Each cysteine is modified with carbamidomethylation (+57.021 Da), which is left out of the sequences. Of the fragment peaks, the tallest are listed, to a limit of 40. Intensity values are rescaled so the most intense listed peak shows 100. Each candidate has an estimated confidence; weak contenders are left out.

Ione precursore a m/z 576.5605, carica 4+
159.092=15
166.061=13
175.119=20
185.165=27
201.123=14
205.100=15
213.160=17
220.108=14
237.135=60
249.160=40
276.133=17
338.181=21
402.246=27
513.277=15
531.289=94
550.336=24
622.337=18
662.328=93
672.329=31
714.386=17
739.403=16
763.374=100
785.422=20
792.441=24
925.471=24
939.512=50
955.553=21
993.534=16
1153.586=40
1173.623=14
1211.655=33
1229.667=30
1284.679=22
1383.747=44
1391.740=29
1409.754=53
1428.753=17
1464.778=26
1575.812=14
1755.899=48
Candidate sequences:
1) VHTIVISVQHDPTITMENLR | high
Chemical formula: C100H167N29O31S
Monoisotopic mass: 2302.2104 Da
Cleavages seen: 10 of 19
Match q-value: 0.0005
Species: Nematostella vectensis
Residues the ladder does not order: V1-H2, I4-V5, I6-D11, P12-T13, N18-L19
Fragment annotation:
175.119  y1
185.165  IV-CO internal
201.123  IS internal
213.160  IV internal
237.135  b2
338.181  b3
402.246  y3
513.277  y4-H2O
531.289  y4
550.336  b5
662.328  y5
714.386  b13^2+
763.374  y6
1211.655  b11-H2O
1229.667  b11
1409.754  b13-H2O
1755.899  b16-NH3

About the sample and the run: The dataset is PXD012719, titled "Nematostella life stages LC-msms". The sample is from Nematostella vectensis. The proteins underwent trypsin digestion. Instrument for these spectra: Q Exactive. Processing: isotope clusters collapsed and converted to charge 1; other peaks left as measured.